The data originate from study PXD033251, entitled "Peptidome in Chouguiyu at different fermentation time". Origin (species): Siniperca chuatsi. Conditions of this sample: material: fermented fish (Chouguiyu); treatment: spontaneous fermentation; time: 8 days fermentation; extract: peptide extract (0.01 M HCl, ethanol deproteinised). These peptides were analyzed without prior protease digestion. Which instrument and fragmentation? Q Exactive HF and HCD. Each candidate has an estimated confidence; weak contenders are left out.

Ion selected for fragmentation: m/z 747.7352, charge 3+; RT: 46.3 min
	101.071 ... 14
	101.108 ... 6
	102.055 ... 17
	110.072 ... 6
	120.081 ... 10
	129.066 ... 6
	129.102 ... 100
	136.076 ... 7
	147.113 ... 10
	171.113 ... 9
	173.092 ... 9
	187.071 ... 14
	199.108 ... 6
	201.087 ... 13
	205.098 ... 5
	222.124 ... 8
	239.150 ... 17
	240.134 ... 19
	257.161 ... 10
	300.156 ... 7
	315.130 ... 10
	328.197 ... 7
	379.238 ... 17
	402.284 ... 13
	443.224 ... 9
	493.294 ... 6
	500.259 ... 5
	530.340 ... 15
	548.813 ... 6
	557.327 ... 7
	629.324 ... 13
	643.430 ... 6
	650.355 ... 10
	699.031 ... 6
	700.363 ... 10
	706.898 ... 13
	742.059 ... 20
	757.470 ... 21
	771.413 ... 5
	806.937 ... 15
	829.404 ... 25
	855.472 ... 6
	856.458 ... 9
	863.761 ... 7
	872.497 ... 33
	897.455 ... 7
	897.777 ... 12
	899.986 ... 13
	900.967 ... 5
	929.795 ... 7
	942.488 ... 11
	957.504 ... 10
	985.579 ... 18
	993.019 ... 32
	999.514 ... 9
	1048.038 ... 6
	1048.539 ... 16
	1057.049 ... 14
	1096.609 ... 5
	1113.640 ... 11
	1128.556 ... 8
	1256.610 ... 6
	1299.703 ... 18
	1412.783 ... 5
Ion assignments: {"y1": 147.11, "y3": 402.28, "y4": 530.34, "y5": 643.43, "y6": 757.47, "y6++": 379.24, "y7": 872.50, "y8": 985.58, "y8++": 493.29, "y9": 1113.64, "y9++": 557.33, "y11": 1299.70, "y11++": 650.36, "y12": 1412.78, "y12++": 706.90, "y13++": 771.41, "y14++": 806.94, "y16++": 899.99, "y17++": 957.50, "y18++": 993.02, "y19++": 1057.05, "b2": 257.16, "b3": 328.20, "b4": 443.22, "b6": 629.32, "b7": 700.36, "b8": 829.40, "b9": 942.49, "b10": 999.51, "b10++": 500.26, "b11": 1128.56, "b12": 1256.61, "b19++": 1048.04, "y1-H2O": 129.10, "y7-NH3": 855.47, "y9-NH3": 1096.61, "y9-NH3++": 548.81, "y19-NH3++": 1048.54, "b2-H2O": 239.15, "b2-NH3": 240.13, "b2-H2O++": 120.08, "a1": 101.11, "precursor-NH3+++": 742.06, "int(VA)": 171.11, "int(AE-CO)": 173.09, "int(AD)": 187.07, "int(AE)": 201.09, "int(VAE)": 300.16, "int(QAD)": 315.13, "imm Q": 101.07, "imm E": 102.06}
Candidate: KQADSVAELGEQIDNLQRVK (confident, 99%)
PTMs: none; Calculated mass: 2240.1761 Da; Error: +3.4 ppm; Intensity explained: 89%; Bond coverage: 17 of 19; Order not shown by the fragments: S5-V6, R18-V19